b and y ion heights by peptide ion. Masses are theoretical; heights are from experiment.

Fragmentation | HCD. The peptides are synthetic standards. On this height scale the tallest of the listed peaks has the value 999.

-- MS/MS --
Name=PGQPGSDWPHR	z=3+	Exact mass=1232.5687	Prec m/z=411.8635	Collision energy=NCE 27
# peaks
  409.23  999 = y3
  476.23  521 = y8++
  283.14  414 = b3
  639.27  280 = b7
  205.12  240 = y3++
  595.31  227 = y4
  175.12  176 = y1
  312.18  158 = y2
  854.39  113 = y7
  155.08  110 = b2
  951.44  102 = y8
  298.16  81 = y4++
  797.37  80 = y6
  399.19  75 = y6++
  710.34  59 = y5
  437.21  40 = b5
  427.70  38 = y7++
  524.25  29 = b6
  380.19  14 = b4
  825.35  12 = b8
  355.67  11 = y5++
  156.59  9 = y2++
  568.77  7 = y10++

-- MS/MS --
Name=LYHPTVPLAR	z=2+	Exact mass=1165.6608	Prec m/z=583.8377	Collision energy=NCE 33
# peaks
  753.46  999 = y7
  414.21  364 = b3
  445.76  201 = y8++
  377.23  83 = y7++
  656.41  77 = y6
  456.29  75 = y4
  890.52  48 = y8
  175.12  42 = y1
  555.36  29 = y5
  527.30  10 = y9++
  277.15  7 = b2
  711.38  5 = b6
  246.16  3 = y2
  1053.58  3 = y9
  921.52  2 = b8
  359.24  2 = y3

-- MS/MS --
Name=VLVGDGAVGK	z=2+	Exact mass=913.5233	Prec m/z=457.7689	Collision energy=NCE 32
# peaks
  702.38  999 = y8
  603.31  832 = y7
  213.16  715 = b2
  147.11  402 = y1
  546.29  205 = y6
  431.26  200 = y5
  204.13  141 = y2
  303.20  109 = y3
  815.46  105 = y9

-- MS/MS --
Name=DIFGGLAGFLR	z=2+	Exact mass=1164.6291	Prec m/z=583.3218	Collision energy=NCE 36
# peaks
  790.46  999 = y8
  937.53  594 = y9
  563.33  448 = y5
  733.44  283 = y7
  492.29  261 = y4
  175.12  199 = y1
  229.12  192 = b2
  676.41  125 = y6
  288.20  50 = y2